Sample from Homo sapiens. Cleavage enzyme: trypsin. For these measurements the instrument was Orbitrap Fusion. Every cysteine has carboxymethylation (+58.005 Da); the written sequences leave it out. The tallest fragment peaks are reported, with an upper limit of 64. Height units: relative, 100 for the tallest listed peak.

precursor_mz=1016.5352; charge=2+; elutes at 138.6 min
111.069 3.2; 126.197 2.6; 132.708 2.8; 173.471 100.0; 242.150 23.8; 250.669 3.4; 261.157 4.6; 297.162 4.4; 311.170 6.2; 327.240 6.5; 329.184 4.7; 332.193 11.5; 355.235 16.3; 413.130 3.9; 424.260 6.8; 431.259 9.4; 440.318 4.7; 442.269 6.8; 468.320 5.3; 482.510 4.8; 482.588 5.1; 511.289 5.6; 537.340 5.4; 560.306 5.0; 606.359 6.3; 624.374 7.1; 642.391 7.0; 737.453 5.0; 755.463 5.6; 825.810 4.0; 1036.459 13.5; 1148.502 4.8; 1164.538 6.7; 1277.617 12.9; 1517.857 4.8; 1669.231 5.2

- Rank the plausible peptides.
  GAIILSSLLQSCDLEVANK
Confidence: very high, 99%

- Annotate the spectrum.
  242.15  b3
261.16  y2
311.17  int LQS-H2O
327.24  a4
329.18  int LQS
332.19  y3
355.24  b4
431.26  y4
442.27  int SLLQ
468.32  b5
537.34  b6-H2O
560.31  y5
624.37  b7-H2O
642.39  b7
737.45  b8-H2O
755.46  b8
1036.46  y9
1164.54  y10
1277.62  y11

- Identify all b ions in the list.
  b3, b4, b5, b7 and b8.

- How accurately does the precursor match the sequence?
  The calculated m/z comes out at 1016.5352, for an error of 0.0 ppm.